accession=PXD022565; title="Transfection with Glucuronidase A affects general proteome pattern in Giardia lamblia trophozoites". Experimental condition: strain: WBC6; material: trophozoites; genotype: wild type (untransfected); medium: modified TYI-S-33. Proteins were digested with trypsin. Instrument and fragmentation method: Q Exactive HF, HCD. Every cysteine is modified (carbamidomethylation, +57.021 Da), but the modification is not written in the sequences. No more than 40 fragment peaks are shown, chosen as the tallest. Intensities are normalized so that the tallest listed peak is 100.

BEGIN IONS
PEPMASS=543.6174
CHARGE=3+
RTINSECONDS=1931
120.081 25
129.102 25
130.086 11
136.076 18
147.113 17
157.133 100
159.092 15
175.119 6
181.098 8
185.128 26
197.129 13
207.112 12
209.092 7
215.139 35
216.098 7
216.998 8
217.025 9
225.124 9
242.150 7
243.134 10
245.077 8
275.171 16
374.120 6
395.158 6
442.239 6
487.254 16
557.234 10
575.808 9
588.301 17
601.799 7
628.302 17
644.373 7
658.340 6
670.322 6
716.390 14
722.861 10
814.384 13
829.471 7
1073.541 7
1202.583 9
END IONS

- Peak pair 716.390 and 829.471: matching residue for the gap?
  They sit 113.081 apart, and that matches leucine or isoleucine (L/I) (residue mass 113.084).

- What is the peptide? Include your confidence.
  1. AIEIEDELKTPDGAK	very strong

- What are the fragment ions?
  129.102 = y1-H2O; 130.086 = y1-NH3; 147.113 = y1; 157.133 = a2; 185.128 = b2; 215.139 = internal IE-CO; 225.124 = internal IE-H2O; 243.134 = internal IE; 245.077 = internal ED; 275.171 = y3; 374.120 = internal EDE; 487.254 = y5; 588.301 = y6; 601.799 = y11(2+); 658.340 = y12(2+); 716.390 = y7; 722.861 = y13(2+); 829.471 = y8; 1073.541 = y10; 1202.583 = y11

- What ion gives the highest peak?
  The peak at m/z 157.133 comes from a2, that is, the first 2 residues (AI), charge 1+, minus CO.

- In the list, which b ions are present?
  b2.

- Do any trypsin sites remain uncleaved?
  1, on the C-terminal side of K9.

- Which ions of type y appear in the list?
  y1, y3, y5, y6, y7, y8, y10, y11, y12 and y13.